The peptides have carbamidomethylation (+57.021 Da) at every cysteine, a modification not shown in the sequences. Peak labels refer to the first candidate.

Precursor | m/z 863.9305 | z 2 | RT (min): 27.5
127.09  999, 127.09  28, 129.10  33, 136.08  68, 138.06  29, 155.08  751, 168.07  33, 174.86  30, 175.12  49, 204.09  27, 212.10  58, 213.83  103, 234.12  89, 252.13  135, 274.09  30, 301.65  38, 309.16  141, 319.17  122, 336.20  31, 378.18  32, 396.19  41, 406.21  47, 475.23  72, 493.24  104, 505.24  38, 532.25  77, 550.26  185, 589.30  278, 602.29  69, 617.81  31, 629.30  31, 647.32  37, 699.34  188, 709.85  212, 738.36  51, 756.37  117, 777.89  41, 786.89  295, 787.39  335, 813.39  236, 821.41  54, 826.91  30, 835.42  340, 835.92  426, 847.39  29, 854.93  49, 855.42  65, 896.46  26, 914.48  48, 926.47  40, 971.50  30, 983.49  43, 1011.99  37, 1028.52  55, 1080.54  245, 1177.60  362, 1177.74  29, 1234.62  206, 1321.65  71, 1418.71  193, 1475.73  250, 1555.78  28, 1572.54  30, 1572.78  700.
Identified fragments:
- y1 +R, 175.12
- y3 +SG, 319.17
- y5 +GE, 505.24
- y6 +P, 602.29
- y7 +P, 699.34
- y8 +G, 756.37
- y9 +G, 813.39
- y10 +L, 926.47
- y11 +G, 983.49
- y12 +P, 1080.54
- y13 +P, 1177.60
- y13++, 589.30
- y14 +G, 1234.62
- y14++, 617.81
- y15 +S, 1321.65
- y16 +P, 1418.71
- y16++, 709.85
- y17 +G, 1475.73
- y17++, 738.36
- y18 +P, 1572.78
- y18++, 786.89
- y19++ +P, 835.42
- b2 +GP, 155.08
- b3 +P, 252.13
- b4 +G, 309.16
- b5 +P, 406.21
- b6 +S, 493.24
- b7 +G, 550.26
- b8 +P, 647.32
- b11 +PGL, 914.48
- b12 +G, 971.50
- b13 +G, 1028.52
- y18-H2O++, 777.89
- y19-NH3++, 826.91
- b3-H2O, 234.12
- b6-H2O, 475.23
- b7-H2O, 532.25
- b8-H2O, 629.30
- b11-H2O, 896.46
- a2, 127.09
- parent-H2O++, 854.93
- parent-NH3++, 855.42
- internal GGP, 212.10
- internal PGPSG, 396.19
- y18++ isotope, 787.39
- y19++ isotope, 835.92
Putative peptide: GPPGPSGPPGLGGPPGESGR
ID confidence: confident
PTMs: none | Elemental formula: C74H115N23O25 | Calculated mass: 1725.8434 Da | Mass error: +1.7 ppm | Share of listed intensity explained: 92% | Bond coverage: 17 of 19 | Residues the ladder does not order: G16-E17, S18-G19

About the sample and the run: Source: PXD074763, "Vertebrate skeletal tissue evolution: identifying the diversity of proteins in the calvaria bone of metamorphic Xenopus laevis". organism=Xenopus laevis. Experimental condition: material: calvaria bone (frontoparietal); time: stage NF60 (metamorphic tadpole). Proteins were digested with trypsin. The instrument was Q Exactive HF-X, and the fragmentation method was HCD.